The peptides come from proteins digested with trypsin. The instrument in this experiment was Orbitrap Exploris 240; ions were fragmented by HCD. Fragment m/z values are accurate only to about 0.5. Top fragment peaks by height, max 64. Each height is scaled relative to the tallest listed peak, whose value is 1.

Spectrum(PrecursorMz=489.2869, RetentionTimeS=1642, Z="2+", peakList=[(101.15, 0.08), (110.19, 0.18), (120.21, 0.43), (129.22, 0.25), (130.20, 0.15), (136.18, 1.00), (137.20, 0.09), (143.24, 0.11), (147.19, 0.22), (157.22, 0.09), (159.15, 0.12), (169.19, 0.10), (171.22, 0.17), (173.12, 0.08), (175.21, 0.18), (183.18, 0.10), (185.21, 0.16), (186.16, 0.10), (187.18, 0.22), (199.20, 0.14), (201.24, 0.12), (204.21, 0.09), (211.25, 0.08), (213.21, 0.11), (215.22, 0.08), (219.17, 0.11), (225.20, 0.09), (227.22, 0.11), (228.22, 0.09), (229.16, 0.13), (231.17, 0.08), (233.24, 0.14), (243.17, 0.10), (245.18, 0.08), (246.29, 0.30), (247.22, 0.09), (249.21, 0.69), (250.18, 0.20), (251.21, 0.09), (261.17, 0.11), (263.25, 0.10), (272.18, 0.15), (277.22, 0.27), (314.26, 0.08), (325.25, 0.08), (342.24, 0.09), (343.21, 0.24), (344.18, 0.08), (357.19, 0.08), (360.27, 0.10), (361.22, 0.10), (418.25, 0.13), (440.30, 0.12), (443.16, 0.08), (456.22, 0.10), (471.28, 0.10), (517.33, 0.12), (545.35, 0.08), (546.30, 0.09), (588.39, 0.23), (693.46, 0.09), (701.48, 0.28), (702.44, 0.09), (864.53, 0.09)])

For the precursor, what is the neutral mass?
976.559 Da [(m/z − 1.00728) × 2].

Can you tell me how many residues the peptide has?
9 residues.

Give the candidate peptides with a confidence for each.
LYLAVGDVK
Match probability: 0.99
Also possible: none close

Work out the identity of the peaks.
| m/z | ion |
|---|---|
| 147.19 | y1 |
| 246.29 | y2 |
| 361.22 | y3 |
| 418.25 | y4 |
| 517.33 | y5 |
| 588.39 | y6 |
| 701.48 | y7 |
| 864.53 | y8 |
| 277.22 | b2 |
| 229.16 | y2-17 |
| 343.21 | y3-18 |
| 249.21 | a2 |
| 136.18 | Imm-Y |
| 702.44 | y7 M+1 |

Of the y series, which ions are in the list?
y1, y2, y3, y4, y5, y6, y7 and y8.

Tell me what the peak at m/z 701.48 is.
The peak at m/z 701.48 is assigned to y7, which represents the last 7 residues (LAVGDVK), charge 1+.